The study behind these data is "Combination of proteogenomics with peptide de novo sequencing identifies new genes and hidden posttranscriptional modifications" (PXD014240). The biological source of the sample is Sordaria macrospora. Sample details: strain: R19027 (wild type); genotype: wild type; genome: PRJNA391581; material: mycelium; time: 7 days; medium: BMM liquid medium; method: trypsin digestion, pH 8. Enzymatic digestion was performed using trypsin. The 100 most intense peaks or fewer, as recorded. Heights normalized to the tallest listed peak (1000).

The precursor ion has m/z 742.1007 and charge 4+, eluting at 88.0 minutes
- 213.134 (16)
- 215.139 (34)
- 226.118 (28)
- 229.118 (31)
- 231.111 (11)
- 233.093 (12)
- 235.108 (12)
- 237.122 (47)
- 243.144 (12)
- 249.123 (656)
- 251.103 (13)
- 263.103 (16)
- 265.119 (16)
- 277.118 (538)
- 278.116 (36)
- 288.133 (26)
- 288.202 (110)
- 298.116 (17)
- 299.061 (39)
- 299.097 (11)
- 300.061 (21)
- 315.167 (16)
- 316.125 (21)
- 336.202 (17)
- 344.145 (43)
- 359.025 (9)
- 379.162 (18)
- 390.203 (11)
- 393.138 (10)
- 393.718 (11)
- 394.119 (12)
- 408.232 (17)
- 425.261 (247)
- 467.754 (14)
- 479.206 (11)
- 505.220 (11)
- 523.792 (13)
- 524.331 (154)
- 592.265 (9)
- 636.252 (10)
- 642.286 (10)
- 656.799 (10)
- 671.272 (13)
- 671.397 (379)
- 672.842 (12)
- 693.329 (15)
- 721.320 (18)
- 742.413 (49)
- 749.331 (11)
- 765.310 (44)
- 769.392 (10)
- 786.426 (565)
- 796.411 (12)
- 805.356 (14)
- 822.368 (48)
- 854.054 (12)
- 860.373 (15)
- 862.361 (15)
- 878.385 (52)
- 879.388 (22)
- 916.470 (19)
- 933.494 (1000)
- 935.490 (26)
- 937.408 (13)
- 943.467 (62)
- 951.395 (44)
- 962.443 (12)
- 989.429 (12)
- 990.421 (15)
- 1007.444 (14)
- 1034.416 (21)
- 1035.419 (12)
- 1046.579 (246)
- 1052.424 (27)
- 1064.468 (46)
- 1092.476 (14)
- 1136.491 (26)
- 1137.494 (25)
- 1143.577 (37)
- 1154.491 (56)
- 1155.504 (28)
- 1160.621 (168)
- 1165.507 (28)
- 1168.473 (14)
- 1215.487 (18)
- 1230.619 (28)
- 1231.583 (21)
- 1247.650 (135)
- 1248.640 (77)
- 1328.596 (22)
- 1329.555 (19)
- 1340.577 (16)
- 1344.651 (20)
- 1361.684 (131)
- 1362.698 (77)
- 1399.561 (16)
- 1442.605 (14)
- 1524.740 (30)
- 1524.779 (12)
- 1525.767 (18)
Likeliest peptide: FEIDDYNKEWTYNSNLFDFVHLR [99%]
Elemental formula: C138H189N33O41; Monoisotopic mass: 2964.3719 Da; Cleavages seen: 16 of 22; From protein: S-adenosyl-L-methionine-dependent methyltransferase (SMACR_12883, A0A8S8ZAW5); Organism: Sordaria macrospora; Order not shown by the fragments: F1-E2, D5-E9, L22-R23
Peak identities: 933.494 y(7), 249.123 a(2), 786.426 y(6), 277.118 b(2), 671.397 y(5), 425.261 y(3), 1046.579 y(8), 1160.621 y(9), 524.331 y(4), 1247.650 y(10), 1361.684 y(11), 288.202 y(2), 1362.698 y(11) isotope, 1154.491 b(9), 237.122 int. TY-CO, 951.395 b(15)-H2O++, 765.310 b(6)-H2O, 344.145 int. IDD, 1143.577 y(9)-NH3, 229.118 int. ID, 1524.740 y(12), 1155.504 b(9) isotope, 1230.619 y(10)-NH3, 288.133 int. WT, 1136.491 b(9)-H2O, 1137.494 b(9)-H2O isotope, 316.125 int. NSN, 1344.651 y(11)-NH3, 916.470 y(7)-NH3, 379.162 int. TYN, 721.320 b(11)++, 336.202 y(5)++, 298.116 int. NSN-H2O, 408.232 y(3)-NH3, 1340.577 b(10), 265.119 int. TY, 263.103 int. FD, 315.167 int. SNL, 213.134 y(3)++, 1007.444 b(8)-H2O, 523.792 y(8)++, 962.443 y(15)-NH3++, 243.144 int. NK, 672.842 y(11)-NH3++, 235.108 int. FD-CO, 393.718 y(6)++, 390.203 b(3), 505.220 b(4), 769.392 y(6)-NH3, 393.138 int. DYN